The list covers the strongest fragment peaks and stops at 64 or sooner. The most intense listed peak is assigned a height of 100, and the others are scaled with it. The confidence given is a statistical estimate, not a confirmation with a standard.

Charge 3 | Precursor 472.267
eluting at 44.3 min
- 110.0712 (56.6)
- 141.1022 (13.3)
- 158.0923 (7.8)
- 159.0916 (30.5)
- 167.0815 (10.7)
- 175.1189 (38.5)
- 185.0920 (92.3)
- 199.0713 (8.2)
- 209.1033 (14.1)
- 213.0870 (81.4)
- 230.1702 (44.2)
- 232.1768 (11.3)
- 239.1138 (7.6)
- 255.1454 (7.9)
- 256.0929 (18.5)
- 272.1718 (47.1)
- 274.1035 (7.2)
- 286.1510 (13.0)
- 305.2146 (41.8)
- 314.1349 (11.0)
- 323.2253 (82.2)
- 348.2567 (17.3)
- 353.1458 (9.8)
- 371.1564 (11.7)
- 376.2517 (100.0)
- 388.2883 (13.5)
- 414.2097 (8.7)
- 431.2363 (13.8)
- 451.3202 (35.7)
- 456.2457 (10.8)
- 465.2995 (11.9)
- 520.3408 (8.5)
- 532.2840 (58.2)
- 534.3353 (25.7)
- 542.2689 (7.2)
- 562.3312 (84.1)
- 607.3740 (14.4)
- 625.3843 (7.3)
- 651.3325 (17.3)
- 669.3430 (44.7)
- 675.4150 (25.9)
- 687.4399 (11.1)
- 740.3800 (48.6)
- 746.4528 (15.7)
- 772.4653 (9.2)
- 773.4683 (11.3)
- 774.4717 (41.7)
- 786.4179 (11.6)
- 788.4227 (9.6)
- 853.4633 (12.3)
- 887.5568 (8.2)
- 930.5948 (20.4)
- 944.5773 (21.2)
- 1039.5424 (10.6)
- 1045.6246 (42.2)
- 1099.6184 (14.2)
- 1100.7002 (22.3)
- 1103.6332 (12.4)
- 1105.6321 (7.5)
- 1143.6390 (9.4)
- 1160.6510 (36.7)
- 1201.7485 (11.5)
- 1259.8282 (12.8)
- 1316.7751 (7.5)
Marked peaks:
- 175.1189: y1
- 431.2363: y3
- 532.2840: y4
- 669.3430: y5
- 740.3800: y6
- 853.4633: y7
- 1039.5424: y8
- 376.2517: b1
- 562.3312: b2
- 675.4150: b3
- 746.4528: b4
- 158.0923: y1-NH3
- 286.1510: y2-NH3
- 414.2097: y3-NH3
- 651.3325: y5-H2O
- 348.2567: a1
- 534.3353: a2
- 110.0712: H immonium
- 159.0916: W immonium
- 305.2146: tag ion
Suggested sequence: [TMTpro]-AWIAHTQQR [0.99]
Chemical formula: C57[13C]7H100N18[15N]2O16
Bond coverage: 7 of 8
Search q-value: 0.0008
From protein: Reticulocalbin-3 (Rcn3, Q8BH97)

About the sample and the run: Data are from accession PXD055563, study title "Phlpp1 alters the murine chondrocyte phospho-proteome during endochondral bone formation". The sample was obtained from Mus musculus. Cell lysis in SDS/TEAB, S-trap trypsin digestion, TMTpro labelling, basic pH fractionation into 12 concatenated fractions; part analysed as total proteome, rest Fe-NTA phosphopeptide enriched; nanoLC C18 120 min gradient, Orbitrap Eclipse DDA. The protein sample was treated with trypsin for digestion.